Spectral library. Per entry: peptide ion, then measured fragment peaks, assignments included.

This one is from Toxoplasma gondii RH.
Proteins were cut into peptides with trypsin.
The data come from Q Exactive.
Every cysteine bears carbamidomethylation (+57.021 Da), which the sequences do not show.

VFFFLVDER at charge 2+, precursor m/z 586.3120
84.0806(2)  85.0108(7)  86.0965(12)[imm L/I]  87.0263(8)
103.0213(17)  110.0716(2)  118.9985(16)  120.0810(100)[imm F]
129.1023(2)  136.0760(2)  158.0925(2)[y1-NH3]  175.1195(16)[y1]
210.0255(11)  210.0951(2)  219.1496(55)[a2]  219.1738(2)
222.0938(7)  223.0286(4)  233.1646(2)[int. FL-CO]  247.1443(31)[b2]
261.1598(2)[int. FL]  267.1496(17)[int. FF-CO]  286.1509(2)[y2-H2O]  287.1356(3)[y2-NH3]
295.1440(15)[int. FF]  304.1619(56)[y2]  376.1068(32)  394.2138(2)[b3]
408.2278(5)[int. FFL]  419.1877(5)[y3]  518.2586(10)[y4]  631.3425(22)[y5]
778.4098(18)[y6]  925.4771(20)[y7]
P(correct): 99%

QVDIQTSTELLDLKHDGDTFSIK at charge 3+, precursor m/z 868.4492
182.1290(42)  183.1132(100)[int. SI-H2O]  200.1399(99)[a2]  201.1237(56)[int. SI]
210.0258(30)  210.1237(18)[b2-H2O]  211.1082(30)[b2-NH3]  228.1343(33)[b2]
244.1663(43)  260.1975(17)[y2]  325.1518(52)[b3-H2O]  326.1324(36)[b3-NH3]
343.1613(38)[b3]  347.2286(27)[y3]  411.2242(46)  439.2228(20)[b4-NH3]
510.2424(15)[y9^2]  566.2925(17)[b5-H2O]  595.3469(43)[y5]  767.3944(38)[y7]
833.4130(27)  862.4423(16)[precursor-H2O^3]  882.4210(38)[y8]  959.9935(27)[y17^2]
984.4708(24)[b9-H2O]  1001.4904(28)  1010.5228(36)[y18^2]  1019.4819(83)[y9]
1047.5422(15)  1066.0339(24)[y19-NH3^2]  1075.0315(15)  1097.5364(16)[b10-H2O]
1147.5751(40)[y10]  1189.6165(19)  1260.6688(29)[y11]  1325.6528(27)[b12-H2O]
1375.6840(33)[y12]  1488.7677(24)[y13]  1491.7296(20)  1492.6963(25)
P(correct): 99%

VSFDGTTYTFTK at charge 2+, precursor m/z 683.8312
120.0810(100)[imm F]  129.1022(15)[y1-H2O]  133.0437(3)  147.1132(4)[y1]
159.1130(36)[a2]  169.0977(3)[b2-H2O]  187.1079(20)[b2]  207.1135(33)[int. SF-CO]
217.0975(9)[int. SF-H2O]  230.1505(4)[y2-H2O]  234.0225(9)  235.1077(15)[int. SF]
248.1613(14)[y2]  258.1455(5)  263.1026(10)[int. FD]  318.0274(9)
350.1337(5)[int. SFD]  386.0200(33)  388.0171(42)  395.2306(12)[y3]
470.0238(31)  472.0192(65)  496.2750(16)[y4]  659.3400(10)[y5]
760.3889(14)[y6]  861.4316(5)[y7]  900.4561(4)[y8-H2O]  918.4559(19)[y8]
1033.4901(18)[y9]
P(correct): 99%